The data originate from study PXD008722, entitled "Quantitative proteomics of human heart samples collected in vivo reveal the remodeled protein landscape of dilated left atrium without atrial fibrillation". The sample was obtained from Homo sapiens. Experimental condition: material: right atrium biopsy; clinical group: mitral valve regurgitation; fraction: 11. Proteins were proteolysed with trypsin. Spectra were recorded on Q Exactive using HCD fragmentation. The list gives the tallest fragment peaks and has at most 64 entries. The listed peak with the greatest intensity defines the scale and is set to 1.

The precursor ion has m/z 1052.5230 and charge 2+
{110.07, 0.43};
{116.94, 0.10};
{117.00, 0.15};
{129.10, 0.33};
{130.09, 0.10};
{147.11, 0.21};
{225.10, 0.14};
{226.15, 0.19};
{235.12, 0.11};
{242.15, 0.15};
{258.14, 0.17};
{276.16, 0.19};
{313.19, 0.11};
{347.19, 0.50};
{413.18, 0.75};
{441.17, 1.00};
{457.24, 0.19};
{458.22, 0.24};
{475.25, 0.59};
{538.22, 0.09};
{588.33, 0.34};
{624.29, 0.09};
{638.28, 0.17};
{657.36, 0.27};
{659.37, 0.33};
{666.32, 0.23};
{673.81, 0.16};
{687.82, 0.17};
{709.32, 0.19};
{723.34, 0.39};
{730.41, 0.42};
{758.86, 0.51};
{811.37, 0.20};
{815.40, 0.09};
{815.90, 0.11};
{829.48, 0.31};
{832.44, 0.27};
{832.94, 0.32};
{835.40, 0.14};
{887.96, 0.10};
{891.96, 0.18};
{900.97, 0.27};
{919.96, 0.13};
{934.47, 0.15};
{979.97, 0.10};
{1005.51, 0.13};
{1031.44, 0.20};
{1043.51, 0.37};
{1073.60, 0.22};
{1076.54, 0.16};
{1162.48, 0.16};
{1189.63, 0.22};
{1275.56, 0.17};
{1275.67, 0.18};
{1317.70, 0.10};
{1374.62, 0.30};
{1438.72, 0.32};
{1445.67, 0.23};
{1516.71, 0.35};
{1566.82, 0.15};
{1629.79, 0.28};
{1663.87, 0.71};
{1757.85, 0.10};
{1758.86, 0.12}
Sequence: STDHPKYSDMIVAAIQAEK
Confidence: 99%
Mods: none | Elemental formula: C91H146N24O31S | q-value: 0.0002 | From protein: Histone H1.0 (H1-0, P07305) | Taxon: Homo sapiens
Assignments:
{110.07, 0.43} [imm H];
{116.94, 0.10} [none];
{117.00, 0.15} [none];
{129.10, 0.33} [y1-H2O];
{130.09, 0.10} [y1-NH3];
{147.11, 0.21} [y1];
{225.10, 0.14} [none];
{226.15, 0.19} [internal PK];
{235.12, 0.11} [internal HP];
{242.15, 0.15} [internal IQ];
{258.14, 0.17} [y2-H2O];
{276.16, 0.19} [y2];
{313.19, 0.11} [internal AIQ];
{347.19, 0.50} [y3];
{413.18, 0.75} [a4];
{441.17, 1.00} [b4];
{457.24, 0.19} [y4-H2O];
{458.22, 0.24} [y4-NH3];
{475.25, 0.59} [y4];
{538.22, 0.09} [b5];
{588.33, 0.34} [y5];
{624.29, 0.09} [none];
{638.28, 0.17} [b11++];
{657.36, 0.27} [none];
{659.37, 0.33} [y6];
{666.32, 0.23} [b6];
{673.81, 0.16} [none];
{687.82, 0.17} [b12++];
{709.32, 0.19} [none];
{723.34, 0.39} [b13++];
{730.41, 0.42} [y7];
{758.86, 0.51} [b14++];
{811.37, 0.20} [b7-H2O];
{815.40, 0.09} [b15++];
{815.90, 0.11} [b15++ isotope];
{829.48, 0.31} [y8];
{832.44, 0.27} [y15++];
{832.94, 0.32} [y15++ isotope];
{835.40, 0.14} [none];
{887.96, 0.10} [none];
{891.96, 0.18} [y16-H2O++];
{900.97, 0.27} [y16++];
{919.96, 0.13} [none];
{934.47, 0.15} [none];
{979.97, 0.10} [none];
{1005.51, 0.13} [none];
{1031.44, 0.20} [b9];
{1043.51, 0.37} [parent-H2O++];
{1073.60, 0.22} [y10];
{1076.54, 0.16} [none];
{1162.48, 0.16} [b10];
{1189.63, 0.22} [none];
{1275.56, 0.17} [b11];
{1275.67, 0.18} [y12];
{1317.70, 0.10} [none];
{1374.62, 0.30} [b12];
{1438.72, 0.32} [y13];
{1445.67, 0.23} [b13];
{1516.71, 0.35} [b14];
{1566.82, 0.15} [y14];
{1629.79, 0.28} [b15];
{1663.87, 0.71} [y15];
{1757.85, 0.10} [b16];
{1758.86, 0.12} [b16 isotope]